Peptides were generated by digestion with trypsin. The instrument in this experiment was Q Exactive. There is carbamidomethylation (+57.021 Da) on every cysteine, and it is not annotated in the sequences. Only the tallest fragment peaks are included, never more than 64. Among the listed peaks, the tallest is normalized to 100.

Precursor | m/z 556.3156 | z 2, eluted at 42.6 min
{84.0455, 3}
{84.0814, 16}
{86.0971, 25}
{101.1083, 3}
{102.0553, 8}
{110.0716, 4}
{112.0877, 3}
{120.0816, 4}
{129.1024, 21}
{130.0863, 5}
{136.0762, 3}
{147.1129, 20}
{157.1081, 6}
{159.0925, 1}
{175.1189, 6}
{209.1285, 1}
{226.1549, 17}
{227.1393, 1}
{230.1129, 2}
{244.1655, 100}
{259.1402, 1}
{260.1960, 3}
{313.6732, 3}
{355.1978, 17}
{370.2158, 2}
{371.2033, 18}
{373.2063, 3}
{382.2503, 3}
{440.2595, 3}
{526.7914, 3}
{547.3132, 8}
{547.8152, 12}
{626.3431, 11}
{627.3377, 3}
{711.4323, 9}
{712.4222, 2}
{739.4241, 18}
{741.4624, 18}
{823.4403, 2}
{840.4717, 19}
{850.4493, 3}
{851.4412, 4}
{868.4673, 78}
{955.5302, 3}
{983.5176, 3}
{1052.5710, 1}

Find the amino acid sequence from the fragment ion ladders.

The precursor at m/z 556.3156, charge 2+, has a neutral mass of 1110.617 Da.

From a start of water plus a proton (19.018), the y ions read from the C-terminal end:
y1 147.1129: +128.0951 = K
y2 244.1655: +97.0526 = P
y3 373.2063: +129.0408 = E
y 955.5302: +582.3239 = residues left unassigned
Last y -> MH+ (whole peptide): 156.09 = R

With a proton (1.007) as the starting point, the b ladder from the N-terminus reads:
b 440.2595: +439.2522 = residues left unassigned
b 626.3431: +186.0836 = W
b 739.4241: +113.0810 = L/I
b 868.4673: +129.0432 = E
(MH+ - H2O) less the final b ion: 225.15 = a gap that may be K + P (this step gives no order)

Across the two ladders, b 440.2595 to the complement of y 955.5302: 283.16 = residues left unassigned

From these steps alone: R<gap 283.16>WLEPK. I and L are not distinguished.

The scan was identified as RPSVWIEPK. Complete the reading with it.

Gap 283.16 -> PSV (283.153)
Whole peptide: calculated 1110.619 Da, measured 1110.617.

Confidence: 99%
Peaks accounted for:
244.1655 → y2
868.4673 → b7
86.0971 → immonium L/I
129.1024 → y1-H2O
147.1129 → y1
840.4717 → a7
739.4241 → b6
226.1549 → y2-H2O
355.1978 → y3-H2O
84.0814 → immonium K-NH3
626.3431 → b5
711.4323 → a6
547.3132 → precursor-H2O++
102.0553 → immonium E
130.0863 → y1-NH3
851.4412 → b7-NH3
955.5302 → y8
101.1083 → immonium K
84.0455 → immonium E-H2O
373.2063 → y3
112.0877 → immonium R-NH3
440.2595 → b4
850.4493 → b7-H2O
313.6732 → b5++
370.2158 → b6++
227.1393 → y2-NH3
159.0925 → immonium W